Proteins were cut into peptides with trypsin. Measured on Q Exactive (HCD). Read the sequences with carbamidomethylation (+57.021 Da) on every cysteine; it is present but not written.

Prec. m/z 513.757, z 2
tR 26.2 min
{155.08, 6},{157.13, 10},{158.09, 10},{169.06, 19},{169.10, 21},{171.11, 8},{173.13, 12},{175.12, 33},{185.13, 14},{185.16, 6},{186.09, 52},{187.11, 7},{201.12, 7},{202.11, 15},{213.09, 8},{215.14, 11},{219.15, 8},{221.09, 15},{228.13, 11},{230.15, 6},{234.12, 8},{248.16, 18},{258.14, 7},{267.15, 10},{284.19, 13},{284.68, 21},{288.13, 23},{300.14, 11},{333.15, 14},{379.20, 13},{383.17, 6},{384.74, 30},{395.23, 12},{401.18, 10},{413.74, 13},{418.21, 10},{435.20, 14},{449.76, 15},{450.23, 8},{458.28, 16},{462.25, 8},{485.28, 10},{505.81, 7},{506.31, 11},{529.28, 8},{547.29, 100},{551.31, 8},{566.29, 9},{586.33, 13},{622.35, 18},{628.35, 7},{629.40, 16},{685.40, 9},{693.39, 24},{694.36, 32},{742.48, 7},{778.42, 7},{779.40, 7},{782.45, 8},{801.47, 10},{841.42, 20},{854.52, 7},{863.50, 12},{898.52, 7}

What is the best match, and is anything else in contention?
- ANFFPAMTK (0.99)

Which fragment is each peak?
a2: 158.09
b2-NH3: 169.06
b2: 186.09
y2-H2O: 230.15
y2: 248.16
PAM internal: 300.14
b3: 333.15
y3: 379.20
PAMT internal: 401.18
y4: 450.23
y5-H2O: 529.28
y5: 547.29
y6: 694.36
y7: 841.42

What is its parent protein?
Pyruvate kinase (LOC104216056, A0A1U7VR12, Nicotiana sylvestris), residues 23 to 31; it is shared, with other genes numbering 1.

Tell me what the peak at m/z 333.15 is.
Ion b3 is the peak at m/z 333.15: the first 3 residues (ANF), charge 1+.

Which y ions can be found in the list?
y2, y3, y4, y5, y6 and y7.